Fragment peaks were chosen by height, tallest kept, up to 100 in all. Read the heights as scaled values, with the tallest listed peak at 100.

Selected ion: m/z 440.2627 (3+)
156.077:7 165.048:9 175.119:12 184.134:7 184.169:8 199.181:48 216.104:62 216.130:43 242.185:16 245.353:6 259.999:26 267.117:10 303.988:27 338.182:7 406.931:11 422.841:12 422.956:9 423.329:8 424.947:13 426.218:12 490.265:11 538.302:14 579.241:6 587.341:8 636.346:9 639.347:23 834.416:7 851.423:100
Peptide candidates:
#1 LILKPDTSLYR: very strong
Calculated mass: 1317.7656 Da; Precursor mass error: +0.5 ppm; Explained intensity: 46%; Bond coverage: 6 of 10; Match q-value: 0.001; Protein: Regulator of G-protein signaling 9 (rgs9b, A0A8M9PWJ6); Taxon: Danio rerio; Observed mass: 1317.766 Da; Stretches of unproven order: P5-D6, S8-L9
Fragment ions: 175.12 is y1 | 338.18 is y2 | 538.30 is y4 | 639.35 is y5 | 851.42 is y7 | 426.22 is y7++ | 490.27 is y8++ | 199.18 is a2 | 242.19 is int(LK)

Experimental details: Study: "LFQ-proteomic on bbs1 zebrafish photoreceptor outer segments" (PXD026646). The sample derives from Danio rerio. Experimental condition: material: photoreceptor outer segments (retina); genotype: wild type sibling; time: adult, 5 months; extract: sucrose gradient enriched outer segments. Digestion enzyme: trypsin. Precursors were fragmented using HCD; instrument: Q Exactive HF.